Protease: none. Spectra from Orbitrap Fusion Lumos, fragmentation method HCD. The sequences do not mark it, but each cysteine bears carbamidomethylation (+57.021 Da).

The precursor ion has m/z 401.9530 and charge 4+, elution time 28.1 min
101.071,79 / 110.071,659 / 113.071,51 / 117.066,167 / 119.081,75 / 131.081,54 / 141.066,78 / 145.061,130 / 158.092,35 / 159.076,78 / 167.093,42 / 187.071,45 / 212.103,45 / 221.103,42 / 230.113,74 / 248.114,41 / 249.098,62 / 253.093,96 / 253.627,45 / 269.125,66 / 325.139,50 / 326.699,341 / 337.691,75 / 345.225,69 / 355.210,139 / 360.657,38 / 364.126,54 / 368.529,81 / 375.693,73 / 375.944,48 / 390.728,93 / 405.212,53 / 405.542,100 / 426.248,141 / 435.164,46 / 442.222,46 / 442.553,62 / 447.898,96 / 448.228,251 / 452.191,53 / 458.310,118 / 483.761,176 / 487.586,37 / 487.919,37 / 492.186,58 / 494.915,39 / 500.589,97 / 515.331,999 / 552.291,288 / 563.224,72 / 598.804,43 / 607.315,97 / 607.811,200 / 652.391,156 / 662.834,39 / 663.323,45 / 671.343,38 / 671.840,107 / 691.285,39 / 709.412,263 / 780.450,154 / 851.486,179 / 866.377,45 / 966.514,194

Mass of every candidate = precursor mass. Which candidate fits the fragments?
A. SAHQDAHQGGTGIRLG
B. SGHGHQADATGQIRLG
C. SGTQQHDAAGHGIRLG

Candidate C. Matches among the b and y ions: 4 for A, 4 for B and 17 for C.

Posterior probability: 99%
Ions assigned:
y5	515.33
imm. H	110.07
y6(2+)	326.70
y11(2+)	552.29
y7	709.41
y12-NH3(2+)	607.81
y10	966.51
y9	851.49
y10(2+)	483.76
a2	117.07
y6	652.39
y8	780.45
y9(2+)	426.25
y7(2+)	355.21
b2	145.06
y4	458.31
y13-NH3(2+)	671.84
y12-H2O(2+)	607.32
internal HD	253.09
y8(2+)	390.73
y11(3+)	368.53
imm. Q	101.07
internal GT-H2O	141.07
internal GT	159.08
internal TQ	230.11
y3	345.23
internal GT-CO	131.08
internal QHDA	452.19
internal TQ-H2O	212.10
internal DA	187.07
y13-H2O(2+)	671.34
y14(3+) 13C	487.92
y14(3+)	487.59